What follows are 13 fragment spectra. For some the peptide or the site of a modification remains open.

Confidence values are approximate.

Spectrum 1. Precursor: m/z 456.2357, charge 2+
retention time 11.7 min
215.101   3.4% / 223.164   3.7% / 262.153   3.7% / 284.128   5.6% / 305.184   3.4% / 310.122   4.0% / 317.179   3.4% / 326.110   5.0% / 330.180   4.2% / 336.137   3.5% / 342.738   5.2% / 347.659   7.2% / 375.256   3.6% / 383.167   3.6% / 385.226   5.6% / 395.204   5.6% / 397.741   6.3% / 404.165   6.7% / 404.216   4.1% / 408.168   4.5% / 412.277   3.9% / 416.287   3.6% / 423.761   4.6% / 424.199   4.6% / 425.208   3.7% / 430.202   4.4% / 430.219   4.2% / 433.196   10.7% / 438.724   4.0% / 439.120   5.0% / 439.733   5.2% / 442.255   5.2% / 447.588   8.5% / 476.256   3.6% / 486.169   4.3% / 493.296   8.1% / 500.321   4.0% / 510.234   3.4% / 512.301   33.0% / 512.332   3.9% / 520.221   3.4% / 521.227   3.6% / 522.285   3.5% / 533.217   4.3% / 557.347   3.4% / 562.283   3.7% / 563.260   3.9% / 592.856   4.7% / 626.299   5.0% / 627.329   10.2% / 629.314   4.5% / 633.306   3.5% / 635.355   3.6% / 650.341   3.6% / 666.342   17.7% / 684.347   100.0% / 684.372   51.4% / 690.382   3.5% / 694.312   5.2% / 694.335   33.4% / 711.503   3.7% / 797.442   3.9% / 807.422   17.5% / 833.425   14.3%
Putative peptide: NIGDHISR
ID confidence: 0.98
Other possibilities: none close
Mods: none
Elemental formula: C37H62N14O13
Calculated monoisotopic mass: 910.4621 Da
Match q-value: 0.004
Stretches of unproven order: H5-I6, S7-R8
Explained peaks:
mz,ion
262.153,y2
512.301,y4
627.329,y5
684.347,y6
797.442,y7
650.341,b6
666.342,y6-H2O
383.167,b4-NH3
520.221,b5-NH3
633.306,b6-NH3

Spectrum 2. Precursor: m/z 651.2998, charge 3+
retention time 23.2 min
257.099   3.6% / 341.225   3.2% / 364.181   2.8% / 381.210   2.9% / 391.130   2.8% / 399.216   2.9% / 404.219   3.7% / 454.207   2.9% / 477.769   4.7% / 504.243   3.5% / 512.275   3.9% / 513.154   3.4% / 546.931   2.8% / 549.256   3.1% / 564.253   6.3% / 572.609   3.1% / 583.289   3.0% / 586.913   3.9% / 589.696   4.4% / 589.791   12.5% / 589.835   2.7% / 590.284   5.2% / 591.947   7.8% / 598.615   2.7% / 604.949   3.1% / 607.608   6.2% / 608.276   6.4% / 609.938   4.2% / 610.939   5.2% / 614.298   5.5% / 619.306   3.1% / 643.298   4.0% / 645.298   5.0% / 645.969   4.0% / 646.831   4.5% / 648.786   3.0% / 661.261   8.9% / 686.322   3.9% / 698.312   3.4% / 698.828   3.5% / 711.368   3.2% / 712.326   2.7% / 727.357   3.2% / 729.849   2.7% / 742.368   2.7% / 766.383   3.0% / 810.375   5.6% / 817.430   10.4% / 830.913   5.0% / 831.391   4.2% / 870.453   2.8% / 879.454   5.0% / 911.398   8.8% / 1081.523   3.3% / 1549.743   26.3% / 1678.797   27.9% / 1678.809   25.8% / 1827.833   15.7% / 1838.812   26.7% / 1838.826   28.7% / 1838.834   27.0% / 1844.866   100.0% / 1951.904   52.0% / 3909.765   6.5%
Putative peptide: IC(+57.02)EEEIPTTHVEDHSR
ID confidence: 0.90
Other possibilities: none close
Mods: carbamidomethylation on C2
Elemental formula: C80H126N24O31S
Calculated monoisotopic mass: 1950.8742 Da
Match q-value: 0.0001
Stretches of unproven order: T8-H10, V11-D13, H14-R16
Explained peaks:
mz,ion
399.216,y3
742.368,y6
1081.523,y9
589.791,y10^2
1549.743,y13
1678.797,y14
1838.812,y15
661.261,b5
381.210,y3-H2O
831.391,y14-NH3^2
911.398,y15-NH3^2
1951.904,parent

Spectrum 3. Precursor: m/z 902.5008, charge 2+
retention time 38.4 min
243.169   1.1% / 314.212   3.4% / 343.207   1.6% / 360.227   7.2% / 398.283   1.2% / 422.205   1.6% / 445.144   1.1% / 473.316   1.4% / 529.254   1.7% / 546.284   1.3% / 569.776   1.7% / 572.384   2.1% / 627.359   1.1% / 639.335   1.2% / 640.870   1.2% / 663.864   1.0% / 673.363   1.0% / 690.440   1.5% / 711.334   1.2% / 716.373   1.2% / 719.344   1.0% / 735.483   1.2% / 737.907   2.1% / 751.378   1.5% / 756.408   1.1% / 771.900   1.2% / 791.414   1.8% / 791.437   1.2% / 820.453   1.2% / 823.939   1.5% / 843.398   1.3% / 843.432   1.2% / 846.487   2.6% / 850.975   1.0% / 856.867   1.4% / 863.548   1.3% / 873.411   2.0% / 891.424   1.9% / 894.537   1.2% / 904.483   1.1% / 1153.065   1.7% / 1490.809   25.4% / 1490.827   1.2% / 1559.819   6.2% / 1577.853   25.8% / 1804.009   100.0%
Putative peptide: IISPNTEDAKYVINVK
ID confidence: 0.90
Other possibilities: none close
Mods: none
Elemental formula: C81H134N20O26
Calculated monoisotopic mass: 1802.9778 Da
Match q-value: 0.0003
Source protein: 26S proteasome regulatory subunit 7 homolog A (RPT1A, Q9SSB5)
Organism: Arabidopsis thaliana
Stretches of unproven order: P4-A9, K10-Y11, N14-K16
Explained peaks:
mz,ion
360.227,y3
473.316,y4
572.384,y5
863.548,y7
1490.809,y13
1577.853,y14
314.212,b3
1559.819,y14-H2O
820.453,b15-H2O^2
1804.009,parent

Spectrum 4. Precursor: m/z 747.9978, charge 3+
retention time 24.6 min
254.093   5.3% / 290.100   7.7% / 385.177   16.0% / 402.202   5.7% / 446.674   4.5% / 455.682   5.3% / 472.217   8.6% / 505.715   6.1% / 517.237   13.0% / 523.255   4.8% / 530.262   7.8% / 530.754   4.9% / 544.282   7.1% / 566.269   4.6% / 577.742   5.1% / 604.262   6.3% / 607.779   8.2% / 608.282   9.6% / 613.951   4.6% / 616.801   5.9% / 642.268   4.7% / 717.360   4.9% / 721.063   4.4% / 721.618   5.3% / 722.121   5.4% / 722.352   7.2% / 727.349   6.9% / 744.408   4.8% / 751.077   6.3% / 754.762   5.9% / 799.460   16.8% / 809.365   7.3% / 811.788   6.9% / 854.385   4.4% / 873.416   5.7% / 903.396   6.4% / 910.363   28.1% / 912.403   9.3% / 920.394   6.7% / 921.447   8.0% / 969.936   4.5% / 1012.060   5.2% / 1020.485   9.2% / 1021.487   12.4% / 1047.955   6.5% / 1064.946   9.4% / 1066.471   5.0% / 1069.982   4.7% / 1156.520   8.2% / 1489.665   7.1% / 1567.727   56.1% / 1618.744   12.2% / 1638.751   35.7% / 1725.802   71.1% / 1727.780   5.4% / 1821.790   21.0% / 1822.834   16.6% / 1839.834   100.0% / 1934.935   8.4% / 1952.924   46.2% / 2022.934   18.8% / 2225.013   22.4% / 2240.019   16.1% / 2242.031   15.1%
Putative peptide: DSSLNSANSDYSSDPELERR
ID confidence: 0.90
Other possibilities: none close
Mods: none
Elemental formula: C89H140N28O40
Calculated monoisotopic mass: 2240.9782 Da
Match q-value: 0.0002
Source protein: Zinc finger protein VAR3, chloroplastic (VAR3, Q8S9K3)
Organism: Arabidopsis thaliana
Stretches of unproven order: D1-S2, S9-D14, P15-R20
Explained peaks:
mz,ion
799.460,y6
727.349,y12^2
1567.727,y13
1638.751,y14
1725.802,y15
1839.834,y16
920.394,y16^2
1952.924,y17
1020.485,y18^2
290.100,b3
517.237,b5
604.262,b6
854.385,y15-H2O^2
1821.790,y16-H2O
1822.834,y16-NH3
1934.935,y17-H2O
2022.934,y18-NH3
385.177,b4-H2O
402.202,int SSLN

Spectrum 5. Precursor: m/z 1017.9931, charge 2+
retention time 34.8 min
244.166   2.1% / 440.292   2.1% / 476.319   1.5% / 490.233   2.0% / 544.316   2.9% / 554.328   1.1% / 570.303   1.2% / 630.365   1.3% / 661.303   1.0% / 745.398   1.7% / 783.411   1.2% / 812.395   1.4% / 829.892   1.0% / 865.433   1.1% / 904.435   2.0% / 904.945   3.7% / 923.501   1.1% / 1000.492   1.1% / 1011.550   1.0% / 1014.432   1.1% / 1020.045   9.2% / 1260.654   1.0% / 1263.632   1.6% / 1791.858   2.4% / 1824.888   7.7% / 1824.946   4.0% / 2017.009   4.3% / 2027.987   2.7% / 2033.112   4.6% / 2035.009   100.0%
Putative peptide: EILGTC(+57.02)VSVGC(+57.02)TVDGKDPK
ID confidence: 0.60
Other possibilities: none close
Explained peaks:
mz,ion
244.166,y2
544.316,y5
1791.858,b17
829.892,b16-H2O^2

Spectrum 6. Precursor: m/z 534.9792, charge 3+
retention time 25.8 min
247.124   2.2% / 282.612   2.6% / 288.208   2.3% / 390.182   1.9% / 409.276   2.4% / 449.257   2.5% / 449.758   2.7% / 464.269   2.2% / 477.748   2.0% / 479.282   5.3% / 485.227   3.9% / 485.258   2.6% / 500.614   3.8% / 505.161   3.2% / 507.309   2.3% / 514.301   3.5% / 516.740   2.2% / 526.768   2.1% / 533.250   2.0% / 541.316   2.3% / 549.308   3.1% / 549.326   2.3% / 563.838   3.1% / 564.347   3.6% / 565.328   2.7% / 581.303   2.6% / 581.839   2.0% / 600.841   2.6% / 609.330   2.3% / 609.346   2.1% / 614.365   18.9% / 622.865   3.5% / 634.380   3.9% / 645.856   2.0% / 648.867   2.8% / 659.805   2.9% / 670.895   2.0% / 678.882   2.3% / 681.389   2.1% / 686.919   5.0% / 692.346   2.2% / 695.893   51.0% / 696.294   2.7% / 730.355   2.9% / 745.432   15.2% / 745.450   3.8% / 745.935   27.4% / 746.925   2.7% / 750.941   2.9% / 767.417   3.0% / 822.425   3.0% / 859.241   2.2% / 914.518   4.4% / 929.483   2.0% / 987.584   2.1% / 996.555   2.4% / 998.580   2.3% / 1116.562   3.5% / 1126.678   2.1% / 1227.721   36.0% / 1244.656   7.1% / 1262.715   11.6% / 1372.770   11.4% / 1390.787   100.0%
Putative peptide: LVYTLVRPEKQEK
ID confidence: 0.90
Other possibilities: none close
Mods: none
Elemental formula: C73H123N19O21
Calculated monoisotopic mass: 1601.9141 Da
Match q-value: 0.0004
Stretches of unproven order: L5-V6, R7-K13
Explained peaks:
mz,ion
914.518,y7
1126.678,y9
563.838,y9^2
1227.721,y10
614.365,y10^2
1390.787,y11
695.893,y11^2
464.269,y11^3
745.432,y12^2
514.301,y4-H2O
996.555,y8-NH3
1372.770,y11-H2O
745.935,y12^2+i

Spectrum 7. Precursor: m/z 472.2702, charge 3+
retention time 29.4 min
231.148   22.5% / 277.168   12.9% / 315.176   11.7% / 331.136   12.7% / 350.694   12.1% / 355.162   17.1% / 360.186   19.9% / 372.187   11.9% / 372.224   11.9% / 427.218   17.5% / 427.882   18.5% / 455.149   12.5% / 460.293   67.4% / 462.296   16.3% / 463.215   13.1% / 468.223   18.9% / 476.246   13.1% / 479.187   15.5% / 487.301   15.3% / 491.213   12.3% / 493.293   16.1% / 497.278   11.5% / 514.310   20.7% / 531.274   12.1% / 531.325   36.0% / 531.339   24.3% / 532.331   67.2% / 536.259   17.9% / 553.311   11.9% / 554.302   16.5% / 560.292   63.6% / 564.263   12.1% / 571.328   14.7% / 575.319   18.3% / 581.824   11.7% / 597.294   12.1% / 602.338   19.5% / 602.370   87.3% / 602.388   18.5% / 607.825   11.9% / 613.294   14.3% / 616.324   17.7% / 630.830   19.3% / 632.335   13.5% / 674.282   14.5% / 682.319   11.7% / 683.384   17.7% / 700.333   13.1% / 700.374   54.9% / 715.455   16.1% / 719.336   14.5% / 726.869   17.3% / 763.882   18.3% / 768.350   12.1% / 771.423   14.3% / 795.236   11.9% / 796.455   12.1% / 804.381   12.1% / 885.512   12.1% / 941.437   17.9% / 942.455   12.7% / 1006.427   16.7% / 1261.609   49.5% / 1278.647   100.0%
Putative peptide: TLQKNDIAAAITR
ID confidence: 0.90
Other possibilities: none close
Mods: none
Elemental formula: C60H107N19O20
Calculated monoisotopic mass: 1413.7940 Da
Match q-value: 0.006
Stretches of unproven order: T1-D6, A10-R13
Explained peaks:
mz,ion
460.293,y4
602.370,y6
715.455,y7
700.374,b6
514.310,y5-NH3

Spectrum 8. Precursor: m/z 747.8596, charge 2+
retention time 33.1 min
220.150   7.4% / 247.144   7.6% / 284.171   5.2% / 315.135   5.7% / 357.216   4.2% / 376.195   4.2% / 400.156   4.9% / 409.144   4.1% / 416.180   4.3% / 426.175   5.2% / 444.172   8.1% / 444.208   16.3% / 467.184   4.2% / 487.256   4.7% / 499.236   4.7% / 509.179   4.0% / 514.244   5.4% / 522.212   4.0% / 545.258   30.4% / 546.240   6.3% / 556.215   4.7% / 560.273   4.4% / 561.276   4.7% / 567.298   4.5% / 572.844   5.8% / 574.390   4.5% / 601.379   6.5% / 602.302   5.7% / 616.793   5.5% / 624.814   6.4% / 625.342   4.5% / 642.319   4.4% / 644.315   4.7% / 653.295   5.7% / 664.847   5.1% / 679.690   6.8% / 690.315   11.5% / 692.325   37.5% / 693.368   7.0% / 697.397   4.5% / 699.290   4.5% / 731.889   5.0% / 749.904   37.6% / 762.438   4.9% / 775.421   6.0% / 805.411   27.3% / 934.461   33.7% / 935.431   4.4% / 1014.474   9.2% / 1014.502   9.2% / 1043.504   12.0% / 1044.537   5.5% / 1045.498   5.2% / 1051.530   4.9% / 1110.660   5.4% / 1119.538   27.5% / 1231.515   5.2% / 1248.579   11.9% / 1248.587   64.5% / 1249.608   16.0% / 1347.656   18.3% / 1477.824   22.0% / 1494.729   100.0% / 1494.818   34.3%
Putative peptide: FVEGQELFTC(+57.02)HK
ID confidence: 0.99
Other possibilities: none close
Mods: carbamidomethylation on C10
Elemental formula: C67H99N17O20S
Calculated monoisotopic mass: 1493.6973 Da
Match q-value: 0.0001
Stretches of unproven order: G4-Q5, H11-K12
Explained peaks:
mz,ion
284.171,y2
444.208,y3
545.258,y4
692.325,y5
805.411,y6
934.461,y7
1119.538,y9
560.273,y9^2
1248.579,y10
1347.656,y11
247.144,b2
376.195,b3
561.276,b5
690.315,b6
1051.530,b9
1045.498,y8-NH3
1494.729,parent
315.135,int EGQ

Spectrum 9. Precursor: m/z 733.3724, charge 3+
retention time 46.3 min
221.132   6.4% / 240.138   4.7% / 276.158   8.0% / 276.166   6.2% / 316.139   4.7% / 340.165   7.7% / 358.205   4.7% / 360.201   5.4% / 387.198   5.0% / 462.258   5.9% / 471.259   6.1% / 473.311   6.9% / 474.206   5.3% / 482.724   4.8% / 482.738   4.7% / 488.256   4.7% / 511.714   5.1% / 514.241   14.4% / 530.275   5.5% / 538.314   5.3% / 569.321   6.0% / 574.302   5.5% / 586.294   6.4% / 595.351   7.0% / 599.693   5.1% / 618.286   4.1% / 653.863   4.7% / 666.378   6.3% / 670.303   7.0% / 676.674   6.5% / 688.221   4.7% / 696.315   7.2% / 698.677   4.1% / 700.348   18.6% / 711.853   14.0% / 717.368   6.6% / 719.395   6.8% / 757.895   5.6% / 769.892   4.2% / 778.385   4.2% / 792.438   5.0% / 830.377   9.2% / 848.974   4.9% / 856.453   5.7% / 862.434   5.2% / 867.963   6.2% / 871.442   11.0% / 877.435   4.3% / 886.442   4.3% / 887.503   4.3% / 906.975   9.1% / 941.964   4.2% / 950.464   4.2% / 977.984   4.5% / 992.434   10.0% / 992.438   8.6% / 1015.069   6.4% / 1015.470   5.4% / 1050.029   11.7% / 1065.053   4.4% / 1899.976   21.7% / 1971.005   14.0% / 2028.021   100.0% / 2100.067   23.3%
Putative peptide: VAGASADILDAAEKYGKFDEK
ID confidence: 0.90
Other possibilities: none close
Mods: none
Elemental formula: C97H152N24O34
Calculated monoisotopic mass: 2197.0903 Da
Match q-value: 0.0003
Stretches of unproven order: D7-K14, Y15-D19, E20-K21
Explained peaks:
mz,ion
276.158,y2
886.442,y7
871.442,y15^2
906.975,y16^2
1899.976,y17
950.464,y17^2
1971.005,y18
2028.021,y19
676.674,y19^3
1050.029,y20^2
862.434,y15-H2O^2
941.964,y17-NH3^2
757.895,b16-H2O^2

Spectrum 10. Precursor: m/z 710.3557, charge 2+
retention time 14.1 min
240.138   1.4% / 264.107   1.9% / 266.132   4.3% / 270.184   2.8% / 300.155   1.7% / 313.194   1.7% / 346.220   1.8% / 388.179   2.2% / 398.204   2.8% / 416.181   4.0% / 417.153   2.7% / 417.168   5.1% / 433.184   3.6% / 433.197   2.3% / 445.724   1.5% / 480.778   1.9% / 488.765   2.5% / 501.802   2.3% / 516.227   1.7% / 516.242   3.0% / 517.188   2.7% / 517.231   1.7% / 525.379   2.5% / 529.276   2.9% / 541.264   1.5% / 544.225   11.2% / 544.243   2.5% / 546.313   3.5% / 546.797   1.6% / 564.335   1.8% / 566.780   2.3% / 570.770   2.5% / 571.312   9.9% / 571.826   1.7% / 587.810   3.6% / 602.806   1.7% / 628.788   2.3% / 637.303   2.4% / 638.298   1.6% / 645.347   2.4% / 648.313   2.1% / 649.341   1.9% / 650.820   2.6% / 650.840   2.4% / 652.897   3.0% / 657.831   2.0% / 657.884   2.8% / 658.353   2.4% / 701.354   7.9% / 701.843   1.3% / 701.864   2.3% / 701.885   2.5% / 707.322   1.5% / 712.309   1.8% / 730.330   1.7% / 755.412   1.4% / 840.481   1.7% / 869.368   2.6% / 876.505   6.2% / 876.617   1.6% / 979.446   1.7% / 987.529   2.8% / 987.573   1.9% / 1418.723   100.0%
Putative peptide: DYHQPSKFAGAAK
ID confidence: 0.90
Other possibilities: none close
Mods: none
Elemental formula: C64H94N18O19
Calculated monoisotopic mass: 1418.6943 Da
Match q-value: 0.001
Stretches of unproven order: D1-Y2, H3-Q4, P5-A12
Explained peaks:
mz,ion
876.505,y9
571.312,y11^2
544.225,b4
637.303,b12^2
987.529,y10-NH3
628.788,b12-NH3^2
701.354,parent-H2O^2
701.843,parent-NH3^2

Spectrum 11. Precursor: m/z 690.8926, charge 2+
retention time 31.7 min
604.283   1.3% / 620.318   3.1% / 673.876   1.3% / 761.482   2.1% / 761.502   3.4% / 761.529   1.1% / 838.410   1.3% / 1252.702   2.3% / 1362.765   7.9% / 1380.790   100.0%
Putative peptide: KQFTDFALVRR
ID confidence: 0.90
Other possibilities: none close
Mods: none
Elemental formula: C63H101N19O16
Calculated monoisotopic mass: 1379.7674 Da
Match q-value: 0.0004
Stretches of unproven order: Q2-D5, F6-A7, L8-R11
Explained peaks:
mz,ion
761.482,y6
1252.702,y10
838.410,b7

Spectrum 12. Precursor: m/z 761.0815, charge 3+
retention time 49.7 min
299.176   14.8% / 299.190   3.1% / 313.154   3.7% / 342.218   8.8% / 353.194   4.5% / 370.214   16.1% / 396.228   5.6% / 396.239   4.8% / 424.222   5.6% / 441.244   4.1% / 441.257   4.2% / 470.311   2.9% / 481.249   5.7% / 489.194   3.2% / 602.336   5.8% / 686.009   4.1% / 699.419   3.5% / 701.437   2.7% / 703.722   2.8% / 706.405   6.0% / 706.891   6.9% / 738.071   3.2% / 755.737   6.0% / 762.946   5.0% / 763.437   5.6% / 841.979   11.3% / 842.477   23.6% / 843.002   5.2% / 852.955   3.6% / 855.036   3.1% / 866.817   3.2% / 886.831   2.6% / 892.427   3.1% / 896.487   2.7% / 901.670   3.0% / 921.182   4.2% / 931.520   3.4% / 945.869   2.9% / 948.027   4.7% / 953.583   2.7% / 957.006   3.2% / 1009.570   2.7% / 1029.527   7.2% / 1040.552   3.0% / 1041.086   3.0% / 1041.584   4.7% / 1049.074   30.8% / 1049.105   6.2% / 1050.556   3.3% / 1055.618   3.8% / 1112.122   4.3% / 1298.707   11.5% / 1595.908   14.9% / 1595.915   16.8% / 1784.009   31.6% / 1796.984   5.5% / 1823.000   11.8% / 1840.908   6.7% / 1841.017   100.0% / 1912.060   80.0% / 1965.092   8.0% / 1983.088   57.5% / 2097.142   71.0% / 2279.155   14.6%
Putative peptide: ALNAAGTSAILRLPENSPTWAK
ID confidence: 0.90
Other possibilities: none close
Mods: none
Elemental formula: C101H165N29O31
Calculated monoisotopic mass: 2280.2226 Da
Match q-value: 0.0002
Stretches of unproven order: A1-L2, R12-L13, P14-S17, P18-K22
Explained peaks:
mz,ion
602.336,y5
1029.527,y9
1298.707,y11
706.405,y12^2
762.946,y13^2
1595.908,y14
841.979,y15^2
1784.009,y16
1841.017,y17
1912.060,y18
1983.088,y19
2097.142,y20
1049.074,y20^2
299.176,b3
370.214,b4
441.257,b5
1823.000,y17-H2O
948.027,y18-NH3^2
1965.092,y19-H2O
1040.552,y20-NH3^2
424.222,b5-NH3
481.249,b6-NH3
342.218,a4

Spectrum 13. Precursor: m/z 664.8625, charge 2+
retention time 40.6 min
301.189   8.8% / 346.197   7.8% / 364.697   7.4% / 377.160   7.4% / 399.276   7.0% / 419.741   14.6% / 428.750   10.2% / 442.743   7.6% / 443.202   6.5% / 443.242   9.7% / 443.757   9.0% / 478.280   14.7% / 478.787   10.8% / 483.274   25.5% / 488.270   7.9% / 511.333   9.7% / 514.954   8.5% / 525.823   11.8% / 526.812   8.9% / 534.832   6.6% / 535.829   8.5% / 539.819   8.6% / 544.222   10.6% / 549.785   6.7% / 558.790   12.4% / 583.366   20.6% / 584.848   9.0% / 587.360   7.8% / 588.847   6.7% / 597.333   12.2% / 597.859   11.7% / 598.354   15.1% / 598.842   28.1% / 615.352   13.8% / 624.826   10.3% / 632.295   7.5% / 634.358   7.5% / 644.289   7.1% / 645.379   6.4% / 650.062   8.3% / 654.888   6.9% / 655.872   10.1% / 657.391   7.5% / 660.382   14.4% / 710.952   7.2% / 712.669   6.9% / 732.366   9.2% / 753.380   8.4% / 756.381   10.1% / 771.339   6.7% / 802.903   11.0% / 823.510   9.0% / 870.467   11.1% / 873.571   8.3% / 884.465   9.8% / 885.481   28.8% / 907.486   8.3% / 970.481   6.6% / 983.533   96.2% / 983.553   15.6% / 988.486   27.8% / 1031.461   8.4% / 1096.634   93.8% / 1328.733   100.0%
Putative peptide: VLKFDGHSVLVD
ID confidence: 0.99
Other possibilities: none close
Mods: none
Elemental formula: C61H97N15O18
Calculated monoisotopic mass: 1327.7136 Da
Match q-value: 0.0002
Stretches of unproven order: V1-L2, F4-G6, H7-S8
Explained peaks:
mz,ion
346.197,y3
988.486,y9
558.790,y10^2
660.382,b6
884.465,b8
442.743,b8^2
983.533,b9
1096.634,b10
598.354,b11^2
970.481,y9-H2O
549.785,y10-H2O^2
483.274,b9-H2O^2
539.819,b10-H2O^2
655.872,parent-H2O^2
1328.733,parent

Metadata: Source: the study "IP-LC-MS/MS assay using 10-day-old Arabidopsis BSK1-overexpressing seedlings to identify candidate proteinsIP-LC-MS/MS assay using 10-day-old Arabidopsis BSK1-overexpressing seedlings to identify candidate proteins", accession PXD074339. The sample material stems from Arabidopsis thaliana. Recorded for this sample: material: seedlings; time: 10 days; extract: anti-GFP immunoprecipitation. The peptides come from proteins digested with trypsin. Instrument: timsTOF Pro, CID.